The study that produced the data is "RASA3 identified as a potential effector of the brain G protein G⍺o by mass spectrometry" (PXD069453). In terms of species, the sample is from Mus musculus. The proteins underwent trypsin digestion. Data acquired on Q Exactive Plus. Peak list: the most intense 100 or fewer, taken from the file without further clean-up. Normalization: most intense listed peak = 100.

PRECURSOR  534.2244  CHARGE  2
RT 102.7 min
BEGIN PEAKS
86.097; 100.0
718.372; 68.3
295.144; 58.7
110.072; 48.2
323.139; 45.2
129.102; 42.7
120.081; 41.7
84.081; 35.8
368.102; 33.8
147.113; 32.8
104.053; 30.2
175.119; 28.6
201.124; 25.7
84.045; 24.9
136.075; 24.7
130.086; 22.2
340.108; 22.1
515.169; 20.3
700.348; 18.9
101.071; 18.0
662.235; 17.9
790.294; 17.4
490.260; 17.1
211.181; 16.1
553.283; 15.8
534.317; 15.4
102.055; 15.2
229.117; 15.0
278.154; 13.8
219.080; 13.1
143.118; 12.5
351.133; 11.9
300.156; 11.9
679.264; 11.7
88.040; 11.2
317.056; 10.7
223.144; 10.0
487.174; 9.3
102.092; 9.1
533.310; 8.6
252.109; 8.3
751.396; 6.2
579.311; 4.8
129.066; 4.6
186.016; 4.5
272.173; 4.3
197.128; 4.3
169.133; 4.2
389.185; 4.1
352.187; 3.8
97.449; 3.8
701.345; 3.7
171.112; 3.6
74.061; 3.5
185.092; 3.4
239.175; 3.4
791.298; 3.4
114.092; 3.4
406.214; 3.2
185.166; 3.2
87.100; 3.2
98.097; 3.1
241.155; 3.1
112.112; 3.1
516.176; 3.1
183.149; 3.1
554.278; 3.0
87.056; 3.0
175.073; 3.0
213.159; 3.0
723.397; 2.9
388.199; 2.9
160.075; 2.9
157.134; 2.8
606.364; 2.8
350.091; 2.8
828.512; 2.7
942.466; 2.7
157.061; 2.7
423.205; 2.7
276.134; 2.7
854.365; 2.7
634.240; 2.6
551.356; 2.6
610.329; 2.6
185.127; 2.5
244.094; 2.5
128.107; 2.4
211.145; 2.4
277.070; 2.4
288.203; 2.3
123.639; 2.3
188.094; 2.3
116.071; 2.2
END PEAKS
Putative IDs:
#1 C[Pyro-carbamidomethyl]SHFFQMK 70%
Matched peaks:
ion	m/z
imm. Q-NH3	84.045
imm. K-NH3	84.081
imm. Q	101.071
imm. M	104.053
imm. H	110.072
imm. F	120.081
y1-H2O	129.102
y1-NH3	130.086
y1	147.113
y2	278.154
a3	340.108
b3-H2O	350.091
b3	368.102
y3-H2O	388.199
y3-NH3	389.185
y3	406.214
int. FFQ	423.205
a4	487.174
b4	515.169
b4 isotope	516.176
y4	553.283
a5	634.240
b5	662.235
y5	700.348
y5 isotope	701.345
b6	790.294
b6 isotope	791.298